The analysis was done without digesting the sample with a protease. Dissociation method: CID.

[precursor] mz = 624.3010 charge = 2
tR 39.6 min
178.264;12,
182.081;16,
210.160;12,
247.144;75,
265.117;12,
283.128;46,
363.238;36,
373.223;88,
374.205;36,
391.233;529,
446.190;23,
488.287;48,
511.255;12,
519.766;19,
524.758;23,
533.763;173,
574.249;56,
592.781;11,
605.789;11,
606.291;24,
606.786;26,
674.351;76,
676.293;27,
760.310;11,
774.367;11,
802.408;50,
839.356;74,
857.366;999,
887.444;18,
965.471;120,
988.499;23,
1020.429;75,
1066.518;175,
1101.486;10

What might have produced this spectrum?
KVYPGEQYTY
ID confidence: confident

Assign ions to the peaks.
- y1, 182.081
- b2-H2O, 210.160
- y2-H2O, 265.117
- y2, 283.128
- a3, 363.238
- b3-H2O, 373.223
- b3-NH3, 374.205
- b3, 391.233
- y3, 446.190
- b4, 488.287
- b9-H2O^2+, 524.758
- b9^2+, 533.763
- y4, 574.249
- b6, 674.351
- internal PGEQYT, 676.293
- y6, 760.310
- b7, 802.408
- y7-H2O, 839.356
- y7, 857.366
- b8, 965.471
- y8, 1020.429
- b9, 1066.518
- y9-H2O, 1101.486

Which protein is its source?
Ceruloplasmin (CP, P00450), residues 148 to 157.

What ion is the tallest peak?
The peak at m/z 857.366 is y7: the last 7 residues (PGEQYTY), charge 1+.

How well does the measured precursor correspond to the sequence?
With a calculated m/z of 624.3008, the error comes to +0.4 ppm.

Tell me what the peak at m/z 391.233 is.
The signal at m/z 391.233 is annotated b3: the first 3 residues (KVY), charge 1+.